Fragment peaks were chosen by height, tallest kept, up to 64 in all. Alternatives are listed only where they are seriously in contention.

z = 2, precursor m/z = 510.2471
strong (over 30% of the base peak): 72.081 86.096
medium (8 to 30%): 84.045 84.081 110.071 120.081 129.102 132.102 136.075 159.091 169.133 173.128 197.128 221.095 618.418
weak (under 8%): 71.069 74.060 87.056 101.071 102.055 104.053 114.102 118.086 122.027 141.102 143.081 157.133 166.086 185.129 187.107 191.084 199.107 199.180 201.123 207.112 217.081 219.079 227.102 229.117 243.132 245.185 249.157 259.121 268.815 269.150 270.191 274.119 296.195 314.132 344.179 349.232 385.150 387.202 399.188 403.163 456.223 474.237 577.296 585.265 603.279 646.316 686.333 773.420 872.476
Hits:
1. SLWSEPVVC: 99%
Mods: none
Chemical formula: C46H70N10O14S
Calculated mass: 1018.4794 Da
Mass error: +0.3 ppm
Matched intensity: 62%
Source protein: Large neutral amino acids transporter small subunit 2 (SLC7A8, Q9UHI5)
Organism: Homo sapiens
Neutral mass: 1018.480 Da
Explained peaks:
72.08: immonium V
84.05: immonium E-H2O
86.10: immonium L/I
102.06: immonium E
122.03: y1
159.09: immonium W
169.13: int(PV-CO)
173.13: a2
197.13: int(PV)
199.11: int(EP-CO)
201.12: b2
217.08: int(SE)
221.10: y2
227.10: int(EP)
274.12: int(WS)
296.20: int(PVV)
314.13: int(SEP)
385.15: int(WSE-H2O)
387.20: b3
403.16: int(WSE)
456.22: b4-H2O
474.24: b4
585.27: b5-H2O
603.28: b5

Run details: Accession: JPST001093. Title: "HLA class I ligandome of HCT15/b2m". Sample: Homo sapiens. Undigested sample; no protease applied. The data come from Q Exactive.